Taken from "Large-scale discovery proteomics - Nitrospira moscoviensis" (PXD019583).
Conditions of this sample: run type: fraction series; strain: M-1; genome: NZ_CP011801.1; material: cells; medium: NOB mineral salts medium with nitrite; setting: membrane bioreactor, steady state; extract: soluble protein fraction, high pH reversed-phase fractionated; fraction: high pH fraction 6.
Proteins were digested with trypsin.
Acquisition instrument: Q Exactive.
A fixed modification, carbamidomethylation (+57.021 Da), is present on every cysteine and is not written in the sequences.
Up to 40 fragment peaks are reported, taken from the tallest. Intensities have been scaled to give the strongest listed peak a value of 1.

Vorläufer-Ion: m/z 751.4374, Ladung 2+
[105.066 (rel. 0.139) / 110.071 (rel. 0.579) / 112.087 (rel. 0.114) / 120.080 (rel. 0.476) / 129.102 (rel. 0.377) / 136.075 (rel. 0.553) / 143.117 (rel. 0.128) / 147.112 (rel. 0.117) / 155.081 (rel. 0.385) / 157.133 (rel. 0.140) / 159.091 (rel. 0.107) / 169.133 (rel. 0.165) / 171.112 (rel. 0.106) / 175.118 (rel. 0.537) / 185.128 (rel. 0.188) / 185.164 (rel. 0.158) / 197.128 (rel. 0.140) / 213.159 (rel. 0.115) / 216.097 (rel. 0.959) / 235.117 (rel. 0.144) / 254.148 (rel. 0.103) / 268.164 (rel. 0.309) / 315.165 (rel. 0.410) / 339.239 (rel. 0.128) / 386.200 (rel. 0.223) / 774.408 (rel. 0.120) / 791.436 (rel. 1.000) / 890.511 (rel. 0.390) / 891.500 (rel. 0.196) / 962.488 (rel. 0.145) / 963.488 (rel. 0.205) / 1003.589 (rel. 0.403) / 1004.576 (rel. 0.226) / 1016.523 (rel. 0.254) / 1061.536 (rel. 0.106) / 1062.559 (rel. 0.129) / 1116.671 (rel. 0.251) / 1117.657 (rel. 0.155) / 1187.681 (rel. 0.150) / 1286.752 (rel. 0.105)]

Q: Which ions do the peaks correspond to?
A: {"y_1 +R": 175.118, "y_7": 791.436, "y_8 +V": 890.511, "y_9 +L": 1003.589, "y_10 +L": 1116.671, "b_2 +SQ": 216.097, "b_3 +V": 315.165, "b_4 +A": 386.200, "y_7-NH3": 774.408, "int VA-CO": 143.117, "int AL-CO": 157.133, "int VP-CO": 169.133, "int VA": 171.112, "int AL": 185.128, "int LV-CO": 185.164, "int VP": 197.128, "int LV": 213.159, "int PVG": 254.148, "immonium R-NH3": 112.087, "immonium Y": 136.075}

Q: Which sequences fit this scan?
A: SQVALLVPVGYSLR
Match confidence: near certain, 99%

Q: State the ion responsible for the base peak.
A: The ion y_7 gives the peak at m/z 791.436; it corresponds to the last 7 residues (PVGYSLR), charge 1+.

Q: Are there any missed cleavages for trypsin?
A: Zero missed sites.